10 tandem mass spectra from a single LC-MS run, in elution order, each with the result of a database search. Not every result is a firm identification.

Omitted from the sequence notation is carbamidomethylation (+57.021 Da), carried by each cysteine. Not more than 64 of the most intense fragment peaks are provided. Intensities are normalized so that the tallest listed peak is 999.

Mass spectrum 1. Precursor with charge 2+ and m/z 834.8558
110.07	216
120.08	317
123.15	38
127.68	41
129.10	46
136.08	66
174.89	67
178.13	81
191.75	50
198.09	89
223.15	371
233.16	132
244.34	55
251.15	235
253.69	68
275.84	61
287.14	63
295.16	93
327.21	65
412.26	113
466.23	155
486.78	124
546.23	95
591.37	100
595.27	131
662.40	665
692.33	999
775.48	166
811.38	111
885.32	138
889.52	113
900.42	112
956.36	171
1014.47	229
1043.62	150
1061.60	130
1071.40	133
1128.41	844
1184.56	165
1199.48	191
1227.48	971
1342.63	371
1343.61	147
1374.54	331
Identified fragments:
- immonium H, 110.07
- immonium F, 120.08
- immonium Y, 136.08
- y2, 295.16
- b8, 885.32
- b9, 956.36
- b10, 1071.40
- b11, 1128.41
- a12, 1199.48
- b12, 1227.48
- b13, 1374.54
Likeliest peptide: DGSEETHEADGVFIY, probability 85% or anything else, probability 15%
Calculated monoisotopic mass: 1667.6951 Da
Intensity explained: 39%
Bond coverage: 6 of 14
Organism: Staphylococcus aureus
Measured neutral mass: 1667.697 Da

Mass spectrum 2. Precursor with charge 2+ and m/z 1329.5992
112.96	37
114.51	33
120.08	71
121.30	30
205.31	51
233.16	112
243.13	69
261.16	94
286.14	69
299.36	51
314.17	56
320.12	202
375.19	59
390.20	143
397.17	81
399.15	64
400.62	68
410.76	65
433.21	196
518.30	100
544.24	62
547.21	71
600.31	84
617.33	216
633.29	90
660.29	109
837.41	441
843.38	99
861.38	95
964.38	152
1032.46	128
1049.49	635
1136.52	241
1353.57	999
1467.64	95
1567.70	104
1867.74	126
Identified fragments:
- immonium F, 120.08
- a2, 233.16
- internal LE, 243.13
- b2, 261.16
- internal GDL, 286.14
- internal LEA, 314.17
- internal FGD, 320.12
- y3, 390.20
- b4, 433.21
- y5-NH3, 600.31
- y5, 617.33
- y7, 837.41
- b8-H2O, 843.38
- y9-NH3, 1032.46
- y9, 1049.49
- y10, 1136.52
- y12, 1353.57
- y14, 1567.70
Likeliest peptide: LFGDLEADTETIGCSPDGYNINEK, probability 90%
Calculated monoisotopic mass: 2657.1803 Da
Intensity explained: 73%
Bond coverage: 9 of 23
Organism: Staphylococcus aureus
Measured neutral mass: 2657.184 Da

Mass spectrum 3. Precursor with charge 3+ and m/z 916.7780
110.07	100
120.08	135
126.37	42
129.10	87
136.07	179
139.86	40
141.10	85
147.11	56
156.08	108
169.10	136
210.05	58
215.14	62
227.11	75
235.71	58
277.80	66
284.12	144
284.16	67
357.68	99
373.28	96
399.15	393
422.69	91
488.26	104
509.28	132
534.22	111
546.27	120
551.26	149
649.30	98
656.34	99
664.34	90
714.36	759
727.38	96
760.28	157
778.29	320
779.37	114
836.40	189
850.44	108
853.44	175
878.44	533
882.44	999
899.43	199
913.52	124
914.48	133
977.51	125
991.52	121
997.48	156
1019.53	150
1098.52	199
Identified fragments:
- immonium H, 110.07
- immonium F, 120.08
- immonium Y, 136.07
- y1, 156.08
- y2, 227.11
- internal PAD, 284.12
- y7^2, 357.68
- internal PADD, 399.15
- internal PAPATA, 509.28
- y5, 546.27
- y7, 714.36
- y9, 882.44
- y10, 997.48
- y11, 1098.52
Likeliest peptide: GSVTSIQAVFVPADDYTDPAPATAFAH, probability 90%
Calculated monoisotopic mass: 2747.3079 Da
Intensity explained: 46%
Bond coverage: 7 of 26
Organism: Staphylococcus aureus
Measured neutral mass: 2747.312 Da

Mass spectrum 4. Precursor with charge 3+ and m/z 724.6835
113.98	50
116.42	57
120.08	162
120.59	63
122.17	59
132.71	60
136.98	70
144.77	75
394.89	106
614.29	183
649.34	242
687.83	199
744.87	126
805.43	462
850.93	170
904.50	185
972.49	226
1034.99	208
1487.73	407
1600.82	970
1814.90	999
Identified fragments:
- immonium F, 120.08
- y12^2, 614.29
- y6, 649.34
- y13^2, 687.83
- y8, 805.43
- y9, 904.50
- y14, 1487.73
- y15, 1600.82
- y17, 1814.90
Likeliest peptide: NDQDVLIFGEDVGVNGGVFR and a sodium ion in place of a proton (+21.982 Da), position not fixed by the fragments, probability 40% or anything else, probability 60%
Measured neutral mass: 2171.029 Da

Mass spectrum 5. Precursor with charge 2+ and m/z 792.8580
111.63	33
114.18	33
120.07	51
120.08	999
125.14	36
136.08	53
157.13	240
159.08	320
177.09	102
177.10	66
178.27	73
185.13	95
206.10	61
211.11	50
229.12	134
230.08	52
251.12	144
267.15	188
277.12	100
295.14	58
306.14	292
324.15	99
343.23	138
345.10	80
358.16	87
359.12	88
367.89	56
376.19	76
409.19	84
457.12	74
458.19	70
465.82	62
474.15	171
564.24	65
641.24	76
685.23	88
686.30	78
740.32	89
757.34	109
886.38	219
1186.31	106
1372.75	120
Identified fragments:
- y1, 120.07
- immonium F, 120.08
- a2, 157.13
- y2-H2O, 159.08
- y2, 177.09
- b2, 185.13
- internal ID, 229.12
- internal DN, 230.08
- internal FF-CO, 267.15
- internal EF, 277.12
- internal FF, 295.14
- y3-H2O, 306.14
- y3, 324.15
- internal DND, 345.10
- internal EVE, 358.16
- internal NDE, 359.12
- internal VEF, 376.19
- internal IDND, 458.19
- internal DNDE, 474.15
- b6-NH3, 641.24
- b7-NH3, 740.32
- b7, 757.34
- b8, 886.38
Likeliest peptide: AIDNDEVEVEFFGT, probability 90%
Calculated monoisotopic mass: 1583.6991 Da
Intensity explained: 73%
Bond coverage: 6 of 13
Measured neutral mass: 1583.701 Da

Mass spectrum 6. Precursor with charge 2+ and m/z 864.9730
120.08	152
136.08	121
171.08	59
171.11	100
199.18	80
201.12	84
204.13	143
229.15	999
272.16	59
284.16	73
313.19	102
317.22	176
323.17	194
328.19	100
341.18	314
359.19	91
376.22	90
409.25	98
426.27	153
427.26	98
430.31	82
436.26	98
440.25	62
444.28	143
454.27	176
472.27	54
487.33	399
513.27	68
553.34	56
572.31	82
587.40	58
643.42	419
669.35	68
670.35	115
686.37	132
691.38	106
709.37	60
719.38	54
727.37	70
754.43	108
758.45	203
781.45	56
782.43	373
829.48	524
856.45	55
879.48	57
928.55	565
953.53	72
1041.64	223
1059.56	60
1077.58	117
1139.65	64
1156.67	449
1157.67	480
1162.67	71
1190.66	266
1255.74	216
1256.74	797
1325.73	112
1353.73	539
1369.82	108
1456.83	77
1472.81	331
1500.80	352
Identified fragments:
- immonium F, 120.08
- immonium Y, 136.08
- a2, 199.18
- y2, 229.15
- y3, 376.22
- internal PPTI, 409.25
- b8^2, 440.25
- internal PPTIY, 572.31
- internal PPTIYF, 719.38
- a7, 754.43
- b7, 782.43
- p-NH3^2, 856.45
- b8, 879.48
- b10-H2O, 1059.56
- b10, 1077.58
- a11, 1162.67
- b11, 1190.66
- a12, 1325.73
- b12, 1353.73
- a13, 1472.81
- b13, 1500.80
Likeliest peptide: LLDFGVHPPTIYFPL, probability 75% or anything else, probability 25%
Measured neutral mass: 1727.931 Da

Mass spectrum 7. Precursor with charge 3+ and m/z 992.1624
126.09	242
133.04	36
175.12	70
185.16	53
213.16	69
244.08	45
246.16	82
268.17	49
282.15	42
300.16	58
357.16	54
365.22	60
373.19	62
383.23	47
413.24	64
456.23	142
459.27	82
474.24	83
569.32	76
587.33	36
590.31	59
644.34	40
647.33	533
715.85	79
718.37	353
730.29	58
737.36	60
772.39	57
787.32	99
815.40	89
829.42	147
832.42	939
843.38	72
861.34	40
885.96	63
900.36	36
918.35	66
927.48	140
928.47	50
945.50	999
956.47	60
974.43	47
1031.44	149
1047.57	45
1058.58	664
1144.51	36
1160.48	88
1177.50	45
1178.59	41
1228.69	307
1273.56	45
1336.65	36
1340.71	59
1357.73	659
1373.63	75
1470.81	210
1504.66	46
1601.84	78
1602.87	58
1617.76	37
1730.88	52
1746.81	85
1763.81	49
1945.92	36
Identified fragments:
- immonium K(ac)-NH3, 126.09
- immonium C(cam), 133.04
- y1, 175.12
- a2, 185.16
- b2, 213.16
- y2, 246.16
- internal IGP, 268.17
- internal EK[Acetyl]-H2O, 282.15
- internal EK[Acetyl], 300.16
- b3, 373.19
- internal IEK[Acetyl], 413.24
- b4-H2O, 456.23
- y4, 459.27
- b4, 474.24
- b5-H2O, 569.32
- b5, 587.33
- y5, 590.31
- b6, 644.34
- y6, 647.33
- y7, 718.37
- y8, 832.42
- y9-NH3, 928.47
- y9, 945.50
- y10, 1058.58
- y11, 1228.69
- y12-NH3, 1340.71
- y12, 1357.73
- b13, 1373.63
- y13, 1470.81
- b15, 1617.76
- b16, 1746.81
Likeliest peptide: IVCTIGPASESEEMIEK[Acetyl]LINAGMNVAR, probability 90%
Calculated monoisotopic mass: 2973.4610 Da
Intensity explained: 75%
Bond coverage: 18 of 26
Organism: Staphylococcus aureus
Measured neutral mass: 2973.465 Da

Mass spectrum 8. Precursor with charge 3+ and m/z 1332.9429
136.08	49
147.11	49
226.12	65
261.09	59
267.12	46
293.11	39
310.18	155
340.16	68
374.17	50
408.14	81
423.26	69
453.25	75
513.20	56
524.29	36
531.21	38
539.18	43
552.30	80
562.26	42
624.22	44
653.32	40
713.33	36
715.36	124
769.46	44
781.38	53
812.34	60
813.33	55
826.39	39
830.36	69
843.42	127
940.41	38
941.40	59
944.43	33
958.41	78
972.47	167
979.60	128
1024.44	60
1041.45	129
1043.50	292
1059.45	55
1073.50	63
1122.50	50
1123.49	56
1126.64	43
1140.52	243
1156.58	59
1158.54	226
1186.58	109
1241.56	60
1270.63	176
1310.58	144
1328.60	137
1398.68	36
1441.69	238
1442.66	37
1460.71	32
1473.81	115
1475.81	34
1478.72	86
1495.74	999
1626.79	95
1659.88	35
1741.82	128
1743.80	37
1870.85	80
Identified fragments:
- immonium Y, 136.08
- y1, 147.11
- internal PQ, 226.12
- internal ME, 261.09
- internal YE, 293.11
- y2, 310.18
- internal PQN, 340.16
- internal LME, 374.17
- internal YED, 408.14
- y3, 423.26
- internal PQNL, 453.25
- b5-H2O, 513.20
- b5, 531.21
- internal MYED, 539.18
- y4, 552.30
- internal PQNLAE, 653.32
- y5, 715.36
- b7-H2O, 812.34
- b7-NH3, 813.33
- y6-NH3, 826.39
- b7, 830.36
- y6, 843.42
- b8-H2O, 940.41
- b8-NH3, 941.40
- b8, 958.41
- y7, 972.47
- b9-H2O, 1041.45
- y8, 1043.50
- b9, 1059.45
- b10-H2O, 1140.52
- y9, 1156.58
- b10, 1158.54
- b11-H2O, 1241.56
- y10, 1270.63
- b12-H2O, 1328.60
- y11, 1398.68
- b13-H2O, 1441.69
- b13-NH3, 1442.66
- y12-NH3, 1478.72
- y12, 1495.74
- y13, 1626.79
- y14, 1741.82
- y15, 1870.85
Likeliest peptide: EADNTEK[Acetyl]QTVTSLMEIMYEDMPQNLAEQYEIYK, probability 90%
Calculated monoisotopic mass: 3995.8003 Da
Intensity explained: 80%
Bond coverage: 20 of 32
Organism: Staphylococcus aureus
Measured neutral mass: 3995.807 Da

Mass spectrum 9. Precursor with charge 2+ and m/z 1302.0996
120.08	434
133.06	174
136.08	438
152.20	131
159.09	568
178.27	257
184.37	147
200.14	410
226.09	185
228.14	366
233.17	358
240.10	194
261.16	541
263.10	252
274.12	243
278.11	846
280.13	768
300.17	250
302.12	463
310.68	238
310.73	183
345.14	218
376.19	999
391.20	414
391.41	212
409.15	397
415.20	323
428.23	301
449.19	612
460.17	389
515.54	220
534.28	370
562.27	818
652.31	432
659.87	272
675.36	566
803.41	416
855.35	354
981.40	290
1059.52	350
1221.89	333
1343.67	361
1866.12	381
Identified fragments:
- immonium F, 120.08
- y1, 133.06
- immonium Y, 136.08
- immonium W, 159.09
- internal NI-CO, 200.14
- internal NI, 228.14
- a2, 233.17
- b2, 261.16
- y2-NH3, 263.10
- internal DW-CO, 274.12
- internal YN, 278.11
- y2, 280.13
- internal WL, 300.17
- internal DW, 302.12
- internal TNE, 345.14
- b3, 376.19
- internal YNI, 391.20
- internal WLQ, 428.23
- internal FDW, 449.19
- internal DTNE, 460.17
- a4, 534.28
- b4, 562.27
- b5, 675.36
- b6, 803.41
- b8, 1059.52
- b11, 1343.67
Likeliest peptide: IFDWLQQQGNIDTNEMYNIFN, probability 90%
Calculated monoisotopic mass: 2602.1798 Da
Intensity explained: 72%
Bond coverage: 9 of 20
Organism: Staphylococcus aureus
Measured neutral mass: 2602.185 Da

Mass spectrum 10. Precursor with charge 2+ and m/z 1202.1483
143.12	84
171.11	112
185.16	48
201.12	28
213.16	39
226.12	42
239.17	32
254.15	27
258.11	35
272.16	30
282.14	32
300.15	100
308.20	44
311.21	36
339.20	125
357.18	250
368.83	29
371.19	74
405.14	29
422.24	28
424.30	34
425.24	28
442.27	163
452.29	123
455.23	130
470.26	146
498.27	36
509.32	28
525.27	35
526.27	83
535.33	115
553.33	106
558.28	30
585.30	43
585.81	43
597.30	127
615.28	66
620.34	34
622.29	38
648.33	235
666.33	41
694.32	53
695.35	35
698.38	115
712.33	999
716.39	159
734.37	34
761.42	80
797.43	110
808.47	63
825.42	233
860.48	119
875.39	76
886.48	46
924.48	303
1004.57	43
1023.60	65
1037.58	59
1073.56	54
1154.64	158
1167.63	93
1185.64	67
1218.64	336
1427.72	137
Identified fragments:
- a2, 143.12
- b2, 171.11
- internal PAG, 226.12
- internal AAD, 258.11
- a3, 272.16
- b3-H2O, 282.14
- b3, 300.15
- internal PPL, 308.20
- internal GIPA, 339.20
- b4, 357.18
- internal AADI, 371.19
- internal M[Oxidation]AAD, 405.14
- a5, 442.27
- internal PAGLL, 452.29
- internal PPLM[Oxidation], 455.23
- b5, 470.26
- internal PPLM[Oxidation]A, 526.27
- internal PAGLLT, 553.33
- internal PPLM[Oxidation]AA, 597.30
- internal PLM[Oxidation]AAD, 615.28
- b7-H2O, 620.34
- b11-H2O, 1004.57
- y11-CH4SO, 1154.64
- b12-H2O, 1167.63
- b12, 1185.64
- y11, 1218.64
Likeliest peptide: AVEGIPAGLLTYPPLM[Oxidation]AADIVLY, probability 85% or anything else, probability 15%
Calculated monoisotopic mass: 2402.2807 Da
Intensity explained: 41%
Bond coverage: 5 of 22
Organism: Staphylococcus aureus
Measured neutral mass: 2402.282 Da

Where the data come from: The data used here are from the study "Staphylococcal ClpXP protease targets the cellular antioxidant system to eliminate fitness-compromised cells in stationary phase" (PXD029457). The sample under study is from Staphylococcus aureus. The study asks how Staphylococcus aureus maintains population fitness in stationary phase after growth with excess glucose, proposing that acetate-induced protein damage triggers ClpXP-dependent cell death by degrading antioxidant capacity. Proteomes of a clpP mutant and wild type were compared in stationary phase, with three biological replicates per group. Proteolytic enzyme: trypsin. These spectra were measured on Orbitrap Fusion Lumos.